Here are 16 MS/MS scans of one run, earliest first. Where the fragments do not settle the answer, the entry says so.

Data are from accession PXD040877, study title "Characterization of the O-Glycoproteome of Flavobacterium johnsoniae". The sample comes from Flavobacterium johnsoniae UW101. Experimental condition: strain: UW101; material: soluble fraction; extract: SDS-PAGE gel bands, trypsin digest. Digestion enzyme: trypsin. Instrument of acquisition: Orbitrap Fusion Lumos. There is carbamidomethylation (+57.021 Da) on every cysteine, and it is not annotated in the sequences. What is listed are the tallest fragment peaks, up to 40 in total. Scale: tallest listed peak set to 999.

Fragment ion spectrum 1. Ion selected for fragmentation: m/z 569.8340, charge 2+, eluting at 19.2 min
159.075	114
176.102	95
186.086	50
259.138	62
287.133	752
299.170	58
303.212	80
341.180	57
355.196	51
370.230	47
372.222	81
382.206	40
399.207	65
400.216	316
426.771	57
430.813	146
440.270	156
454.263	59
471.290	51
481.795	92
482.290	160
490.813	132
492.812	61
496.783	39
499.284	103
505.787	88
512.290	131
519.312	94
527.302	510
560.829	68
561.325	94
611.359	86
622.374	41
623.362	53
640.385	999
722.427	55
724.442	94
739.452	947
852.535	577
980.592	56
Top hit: TGQLVLSHRK
P(correct): 0.99
Labelled peaks: {"b2": 159.075, "internal GQ": 186.086, "a3": 259.138, "b3": 287.133, "internal GQL": 299.170, "y2": 303.212, "y6 2+": 370.230, "a4": 372.222, "b4-H2O": 382.206, "b4": 400.216, "y7 2+": 426.771, "y3": 440.270, "a5": 471.290, "y8-H2O 2+": 481.795, "y8-NH3 2+": 482.290, "b9 2+": 496.783, "b5": 499.284, "y9 2+": 519.312, "y4": 527.302, "precursor-H2O 2+": 560.829, "precursor-NH3 2+": 561.325, "y5-H2O": 622.374, "y5-NH3": 623.362, "y5": 640.385, "y6-NH3": 722.427, "y6": 739.452, "y7": 852.535, "y8": 980.592}

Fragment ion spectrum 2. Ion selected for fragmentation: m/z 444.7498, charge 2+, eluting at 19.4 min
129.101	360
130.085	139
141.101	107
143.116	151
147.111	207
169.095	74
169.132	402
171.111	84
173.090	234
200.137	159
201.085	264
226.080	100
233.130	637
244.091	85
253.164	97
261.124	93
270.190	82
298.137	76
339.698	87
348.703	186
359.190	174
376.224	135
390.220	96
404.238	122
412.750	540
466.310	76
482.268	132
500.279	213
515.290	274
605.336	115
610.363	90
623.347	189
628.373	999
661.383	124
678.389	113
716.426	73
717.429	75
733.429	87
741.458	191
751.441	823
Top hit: M(+15.99)IIRPDK
P(correct): 0.99
Labelled peaks: {"y1-H2O": 129.101, "y1-NH3": 130.085, "y1": 147.111, "a2": 233.130, "b2": 261.124, "y3": 359.190, "precursor-CH4SO 2+": 412.750, "b4-CH4SO": 466.310, "internal IRPD": 482.268, "y4": 515.290, "y5-H2O": 610.363, "y5": 628.373, "b6-CH4SO": 678.389, "y6": 741.458}

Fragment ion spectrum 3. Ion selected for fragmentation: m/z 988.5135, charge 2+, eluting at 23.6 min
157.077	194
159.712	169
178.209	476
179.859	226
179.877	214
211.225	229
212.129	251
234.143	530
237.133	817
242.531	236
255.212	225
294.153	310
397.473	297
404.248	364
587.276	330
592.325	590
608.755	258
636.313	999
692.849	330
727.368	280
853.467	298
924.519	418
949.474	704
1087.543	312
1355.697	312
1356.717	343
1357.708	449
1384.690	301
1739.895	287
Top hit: VHGVLDRGDHANISTGISK
P(correct): 0.90
Labelled peaks: {"y2": 234.143, "b2": 237.133, "b3": 294.153, "y4": 404.248, "y6": 592.325, "b12 2+": 636.313, "b13 2+": 692.849, "b14-H2O 2+": 727.368, "b9": 949.474, "y13": 1355.697, "b13": 1384.690, "y17": 1739.895}

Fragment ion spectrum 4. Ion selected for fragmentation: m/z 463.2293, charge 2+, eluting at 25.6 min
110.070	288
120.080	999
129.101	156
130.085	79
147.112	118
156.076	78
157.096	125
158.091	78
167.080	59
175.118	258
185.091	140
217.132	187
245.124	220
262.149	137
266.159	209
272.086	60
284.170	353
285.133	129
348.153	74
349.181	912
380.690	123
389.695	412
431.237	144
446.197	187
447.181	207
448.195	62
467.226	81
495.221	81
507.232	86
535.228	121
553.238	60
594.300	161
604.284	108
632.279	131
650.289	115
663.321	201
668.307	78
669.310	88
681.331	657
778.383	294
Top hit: FPSYFHK
P(correct): 0.99
Labelled peaks: {"imm H": 110.070, "imm F": 120.080, "y1-H2O": 129.101, "y1-NH3": 130.085, "y1": 147.112, "internal PS-CO": 157.096, "internal PS-H2O": 167.080, "internal PS": 185.091, "a2": 217.132, "b2": 245.124, "y2-H2O": 266.159, "y2": 284.170, "internal FH": 285.133, "internal PSY": 348.153, "y6-H2O 2+": 380.690, "y6 2+": 389.695, "y3": 431.237, "internal YFH": 448.195, "a4": 467.226, "b4": 495.221, "internal SYFH": 535.228, "y4": 594.300, "internal PSYFH": 632.279, "y5-H2O": 663.321, "y5": 681.331, "y6": 778.383}

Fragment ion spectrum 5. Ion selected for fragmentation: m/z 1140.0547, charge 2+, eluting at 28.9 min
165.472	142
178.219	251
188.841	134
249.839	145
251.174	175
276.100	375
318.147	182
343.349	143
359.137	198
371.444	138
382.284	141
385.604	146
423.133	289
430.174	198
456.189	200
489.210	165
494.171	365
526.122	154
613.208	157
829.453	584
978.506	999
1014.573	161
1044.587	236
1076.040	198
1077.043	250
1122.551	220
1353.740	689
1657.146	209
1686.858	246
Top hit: M(+15.99)QM(+15.99)AVFADPEIGKPAITHYK
P(correct): 0.90
Labelled peaks: {"b2": 276.100, "internal M(+15.99)AV": 318.147, "b3-CH4SO": 359.137, "b3": 423.133, "b4-CH4SO": 430.174, "b4": 494.171, "y7": 829.453, "y9": 1014.573, "y12": 1353.740, "y15": 1686.858}

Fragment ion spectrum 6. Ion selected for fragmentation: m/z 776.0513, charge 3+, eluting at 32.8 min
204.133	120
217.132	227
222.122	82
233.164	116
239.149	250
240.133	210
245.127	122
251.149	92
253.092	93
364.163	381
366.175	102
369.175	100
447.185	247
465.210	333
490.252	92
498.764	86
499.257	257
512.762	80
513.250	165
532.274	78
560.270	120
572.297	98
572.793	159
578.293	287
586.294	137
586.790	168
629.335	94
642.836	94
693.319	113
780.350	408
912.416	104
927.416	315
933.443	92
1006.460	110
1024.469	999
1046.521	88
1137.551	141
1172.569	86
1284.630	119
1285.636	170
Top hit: QKEYKDHLFLPFSDLTCGK
P(correct): 0.99
Labelled peaks: {"y2": 204.133, "internal PF-CO": 217.132, "b2-H2O": 239.149, "b2-NH3": 240.133, "internal PF": 245.127, "internal HL": 251.149, "internal DH": 253.092, "y3": 364.163, "internal DHL": 366.175, "b3-NH3": 369.175, "internal PFSD": 447.185, "y4": 465.210, "b8-H2O 2+": 512.762, "b8-NH3 2+": 513.250, "y10-H2O 2+": 560.270, "y5": 578.293, "b9-H2O 2+": 586.294, "b9-NH3 2+": 586.790, "b10-H2O 2+": 642.836, "y6": 693.319, "y7": 780.350, "b7-NH3": 912.416, "y8": 927.416, "y9-H2O": 1006.460, "y9": 1024.469, "y10": 1137.551, "b9-NH3": 1172.569, "y11": 1284.630, "y11 iso1": 1285.636}

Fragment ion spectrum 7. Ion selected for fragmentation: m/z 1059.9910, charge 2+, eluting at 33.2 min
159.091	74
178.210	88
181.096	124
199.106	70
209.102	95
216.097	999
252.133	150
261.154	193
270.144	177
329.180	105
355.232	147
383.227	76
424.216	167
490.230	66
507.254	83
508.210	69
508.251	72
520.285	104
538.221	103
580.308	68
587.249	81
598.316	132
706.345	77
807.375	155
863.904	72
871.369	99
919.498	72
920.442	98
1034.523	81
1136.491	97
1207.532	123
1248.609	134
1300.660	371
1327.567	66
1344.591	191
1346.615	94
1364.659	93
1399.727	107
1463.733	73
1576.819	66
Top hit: TNLPTAIHADVDWNM(+15.99)YNK
P(correct): 0.90
Labelled peaks: {"imm W": 159.091, "b2": 216.097, "internal PTA-H2O": 252.133, "y2": 261.154, "internal PTA": 270.144, "b3": 329.180, "internal LPTA": 383.227, "y3": 424.216, "y4-CH4SO": 507.254, "internal PTAIH": 520.285, "b6-H2O": 580.308, "b6": 598.316, "y6-CH4SO": 807.375, "y6": 871.369, "b9": 919.498, "b10": 1034.523, "y9-CH4SO": 1136.491, "y10-CH4SO": 1207.532, "b12": 1248.609, "y11-CH4SO": 1344.591}

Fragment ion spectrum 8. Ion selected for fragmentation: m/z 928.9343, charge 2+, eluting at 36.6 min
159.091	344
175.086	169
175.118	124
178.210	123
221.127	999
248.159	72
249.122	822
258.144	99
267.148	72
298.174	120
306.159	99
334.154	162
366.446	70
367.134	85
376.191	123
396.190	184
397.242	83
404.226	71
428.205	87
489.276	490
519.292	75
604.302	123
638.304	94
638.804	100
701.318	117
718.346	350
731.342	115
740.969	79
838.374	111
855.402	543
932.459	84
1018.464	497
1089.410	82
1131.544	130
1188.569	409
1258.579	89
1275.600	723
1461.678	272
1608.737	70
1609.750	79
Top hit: TFFWSGLYHNDLNSR
P(correct): 0.99
Labelled peaks: {"imm W": 159.091, "y1": 175.118, "a2": 221.127, "b2": 249.122, "internal SGL": 258.144, "internal FW-CO": 306.159, "internal FW": 334.154, "internal HND": 367.134, "y3": 376.191, "b3": 396.190, "y7 2+": 428.205, "y4": 489.276, "y5": 604.302, "y11 2+": 638.304, "y11 2+ iso1": 638.804, "y6-NH3": 701.318, "y6": 718.346, "y12 2+": 731.342, "y7-NH3": 838.374, "y7": 855.402, "y8": 1018.464, "y9": 1131.544, "y10": 1188.569, "y11-NH3": 1258.579, "y11": 1275.600, "y12": 1461.678, "y13": 1608.737, "y13 iso1": 1609.750}

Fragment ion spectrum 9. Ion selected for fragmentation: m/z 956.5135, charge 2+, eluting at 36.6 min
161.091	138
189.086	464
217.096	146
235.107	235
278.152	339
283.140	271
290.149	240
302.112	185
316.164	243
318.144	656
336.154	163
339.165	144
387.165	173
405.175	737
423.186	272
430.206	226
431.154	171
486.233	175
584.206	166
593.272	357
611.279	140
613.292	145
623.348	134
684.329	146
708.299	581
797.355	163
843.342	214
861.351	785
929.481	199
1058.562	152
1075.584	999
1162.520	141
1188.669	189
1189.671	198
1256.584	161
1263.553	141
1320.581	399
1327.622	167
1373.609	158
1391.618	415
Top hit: AAFYSAILPGLGQAYNKK
P(correct): 0.90
Labelled peaks: {"b3": 290.149, "b6-H2O": 593.272, "b6": 611.279, "y5": 623.348, "y10-NH3": 1058.562, "y10": 1075.584, "y11": 1188.669, "y11 iso1": 1189.671}
Looks chimeric with: STFSVAGTSTLHDWEM(+15.99)K, 2+, precursor 956.93. Ions: b2 189.086, b3 336.154, b4 423.186, y6 861.351, y9 1162.520, y11 1320.581, y12 1391.618

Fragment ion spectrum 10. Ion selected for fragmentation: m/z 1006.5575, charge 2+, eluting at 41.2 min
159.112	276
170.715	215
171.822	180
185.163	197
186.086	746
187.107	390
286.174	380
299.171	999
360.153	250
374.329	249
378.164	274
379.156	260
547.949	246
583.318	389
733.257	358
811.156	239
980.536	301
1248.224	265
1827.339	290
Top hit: SVVLTNGTFLNGLIHIGEK
P(correct): 0.60
Labelled peaks: {"a2": 159.112, "b2": 187.107, "b3": 286.174, "y5": 583.318, "y9": 980.536}

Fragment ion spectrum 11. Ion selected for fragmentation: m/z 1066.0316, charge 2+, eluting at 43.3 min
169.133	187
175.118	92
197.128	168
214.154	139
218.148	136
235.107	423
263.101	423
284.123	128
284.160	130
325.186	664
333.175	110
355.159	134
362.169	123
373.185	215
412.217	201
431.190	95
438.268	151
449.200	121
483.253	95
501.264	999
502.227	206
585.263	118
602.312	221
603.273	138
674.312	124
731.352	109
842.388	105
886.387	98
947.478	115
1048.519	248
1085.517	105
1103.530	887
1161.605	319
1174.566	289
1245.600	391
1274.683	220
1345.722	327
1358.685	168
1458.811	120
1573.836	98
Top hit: DFVSPVQIAAPFQETPADAK
P(correct): 0.99
Labelled peaks: {"internal PV-CO": 169.133, "internal PV": 197.128, "y2": 218.148, "a2": 235.107, "b2": 263.101, "internal PAD": 284.123, "internal VSP": 284.160, "internal PVQ": 325.186, "y3": 333.175, "internal PADA": 355.159, "b3": 362.169, "internal PFQ": 373.185, "internal SPVQ": 412.217, "b4-H2O": 431.190, "internal PVQI": 438.268, "b4": 449.200, "y5-H2O": 483.253, "y5": 501.264, "internal PFQE": 502.227, "y6": 602.312, "internal PFQET": 603.273, "y7": 731.352, "y8-NH3": 842.388, "y10-H2O": 1085.517, "y10": 1103.530, "y11": 1174.566, "y12": 1245.600, "y13": 1358.685}

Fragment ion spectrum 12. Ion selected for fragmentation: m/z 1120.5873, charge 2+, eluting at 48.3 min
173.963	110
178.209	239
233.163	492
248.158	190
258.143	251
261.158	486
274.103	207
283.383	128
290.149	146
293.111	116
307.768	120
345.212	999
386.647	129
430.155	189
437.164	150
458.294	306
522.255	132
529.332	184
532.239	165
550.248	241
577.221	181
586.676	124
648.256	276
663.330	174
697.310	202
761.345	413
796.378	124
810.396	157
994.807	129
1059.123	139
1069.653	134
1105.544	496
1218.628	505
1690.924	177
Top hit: LFISGEYLVLDGADAFALPTK
P(correct): 0.90
Labelled peaks: {"a2": 233.163, "y2": 248.158, "internal ISG": 258.143, "b2": 261.158, "internal SGE": 274.103, "internal AFA": 290.149, "internal EY": 293.111, "y3": 345.212, "internal SGEY": 437.164, "y4": 458.294, "y5": 529.332, "b7": 810.396, "y11": 1105.544, "y12": 1218.628}

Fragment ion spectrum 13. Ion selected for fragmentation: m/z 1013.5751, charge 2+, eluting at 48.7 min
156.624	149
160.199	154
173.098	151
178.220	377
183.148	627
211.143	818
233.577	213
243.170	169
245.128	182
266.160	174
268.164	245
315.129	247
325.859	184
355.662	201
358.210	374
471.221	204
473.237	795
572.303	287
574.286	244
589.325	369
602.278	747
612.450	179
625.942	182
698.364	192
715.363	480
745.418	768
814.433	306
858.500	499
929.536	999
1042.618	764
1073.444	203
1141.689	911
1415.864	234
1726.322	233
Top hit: GIPLFDEIVIAIGVNAEKK
P(correct): 0.90
Labelled peaks: {"b3": 268.164, "internal NAE": 315.129, "internal PLF": 358.210, "internal PLFD": 473.237, "y5-NH3": 572.303, "y5": 589.325, "internal PLFDE": 602.278, "internal PLFDEI": 715.363, "y7": 745.418, "y8": 858.500, "y9": 929.536, "y10": 1042.618, "y11": 1141.689}

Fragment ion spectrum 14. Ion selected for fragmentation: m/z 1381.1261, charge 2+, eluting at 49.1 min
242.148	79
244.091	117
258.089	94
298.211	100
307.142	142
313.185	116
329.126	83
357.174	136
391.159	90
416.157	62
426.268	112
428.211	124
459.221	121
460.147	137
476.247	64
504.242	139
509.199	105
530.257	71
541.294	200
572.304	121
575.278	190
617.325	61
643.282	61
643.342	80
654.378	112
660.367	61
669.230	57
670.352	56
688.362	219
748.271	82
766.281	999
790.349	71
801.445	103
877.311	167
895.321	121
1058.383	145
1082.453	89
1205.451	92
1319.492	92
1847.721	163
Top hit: LFDGAIALLPCASLNFYEPCSDCK
P(correct): 0.99
Labelled peaks: {"internal GAI": 242.148, "internal DGA": 244.091, "internal PC": 258.089, "internal IAL": 298.211, "y2": 307.142, "internal GAIA": 313.185, "internal PCA": 329.126, "internal DGAI": 357.174, "internal FDGA": 391.159, "internal PCAS": 416.157, "internal PCSD": 460.147, "a5": 476.247, "b5": 504.242, "y4": 509.199, "b6": 617.325, "internal PCASLN": 643.282, "a7": 660.367, "y5": 669.230, "b7-H2O": 670.352, "b7": 688.362, "y6-H2O": 748.271, "y6": 766.281, "b8": 801.445, "y7-H2O": 877.311, "y7": 895.321, "y8": 1058.383, "y9": 1205.451, "y10": 1319.492, "y15": 1847.721}

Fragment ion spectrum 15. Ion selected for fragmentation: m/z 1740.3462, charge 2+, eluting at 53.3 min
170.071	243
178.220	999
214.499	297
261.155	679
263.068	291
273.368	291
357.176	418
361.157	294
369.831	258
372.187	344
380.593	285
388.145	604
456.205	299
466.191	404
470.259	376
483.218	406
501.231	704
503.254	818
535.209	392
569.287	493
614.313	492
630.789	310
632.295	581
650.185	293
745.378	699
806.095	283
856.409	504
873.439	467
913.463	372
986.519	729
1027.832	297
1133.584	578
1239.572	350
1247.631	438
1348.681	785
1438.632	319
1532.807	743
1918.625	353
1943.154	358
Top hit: GSNEIILDAYNANPSSMAVAITNFLQLENQNK
P(correct): 0.90
Labelled peaks: {"y2": 261.155, "internal NEI": 357.176, "y3-NH3": 372.187, "b4": 388.145, "internal NEII": 470.259, "b5-H2O": 483.218, "b5": 501.231, "y4": 503.254, "b6": 614.313, "y5": 632.295, "y6": 745.378, "y7-NH3": 856.409, "y7": 873.439, "b9": 913.463, "y8": 986.519, "y9": 1133.584, "y10": 1247.631, "y11": 1348.681, "y13": 1532.807}

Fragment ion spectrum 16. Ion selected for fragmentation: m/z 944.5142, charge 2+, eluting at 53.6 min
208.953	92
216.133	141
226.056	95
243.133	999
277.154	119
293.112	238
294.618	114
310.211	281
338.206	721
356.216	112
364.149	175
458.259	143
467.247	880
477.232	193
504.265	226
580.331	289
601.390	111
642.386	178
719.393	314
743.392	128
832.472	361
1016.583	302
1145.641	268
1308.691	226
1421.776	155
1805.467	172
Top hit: (-17.03)-QLLELYEAILSKELDK
P(correct): 0.99
Labelled peaks: {"internal SK": 216.133, "internal LE": 243.133, "internal LY": 277.154, "internal YE": 293.112, "a3": 310.211, "b3": 338.206, "internal LLE": 356.216, "internal YEA": 364.149, "internal LSKE": 458.259, "b4": 467.247, "internal LYEA": 477.232, "y4": 504.265, "b5": 580.331, "y6": 719.393, "b6": 743.392, "y7": 832.472, "y9": 1016.583, "y10": 1145.641, "y11": 1308.691, "y12": 1421.776}